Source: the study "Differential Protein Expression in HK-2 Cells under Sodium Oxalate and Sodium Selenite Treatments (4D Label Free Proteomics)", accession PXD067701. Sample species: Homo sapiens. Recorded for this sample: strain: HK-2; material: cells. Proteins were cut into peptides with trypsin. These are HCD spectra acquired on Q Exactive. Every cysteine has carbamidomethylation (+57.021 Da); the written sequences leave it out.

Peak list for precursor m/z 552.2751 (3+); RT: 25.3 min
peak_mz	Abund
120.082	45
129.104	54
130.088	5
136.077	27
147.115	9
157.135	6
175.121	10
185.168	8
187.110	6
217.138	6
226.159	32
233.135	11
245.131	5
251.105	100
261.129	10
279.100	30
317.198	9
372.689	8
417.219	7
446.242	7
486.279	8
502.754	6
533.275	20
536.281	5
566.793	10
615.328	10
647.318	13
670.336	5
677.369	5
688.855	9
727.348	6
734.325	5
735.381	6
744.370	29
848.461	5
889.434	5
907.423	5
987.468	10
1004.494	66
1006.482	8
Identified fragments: 251.11 is a2, 1004.49 is y9, 120.08 is F immonium, 226.16 is internal PK, 279.10 is b2, 744.37 is y7, 136.08 is Y immonium, 533.28 is y5, 647.32 is y6, 175.12 is y1, 566.79 is y10++, 615.33 is y11++, 987.47 is y9-NH3, 317.20 is y3, 688.86 is y12++, 372.69 is y7++, 486.28 is internal PKPY, 446.24 is y4, 727.35 is y7-NH3, 502.75 is y9++, 217.14 is internal FP-CO, 889.43 is y8-H2O, 245.13 is internal FP, 907.42 is y8
Peptide: DYFPKPYPNSEAAR
Chance of being right: 99%
Molecular formula: C76H107N19O23; Error: +14.9 ppm; Intensity explained: 76%; Bond coverage: 11 of 13; Taxon: Homo sapiens; Measured neutral mass: 1653.803 Da; Peptide ends: one end was not made by the enzyme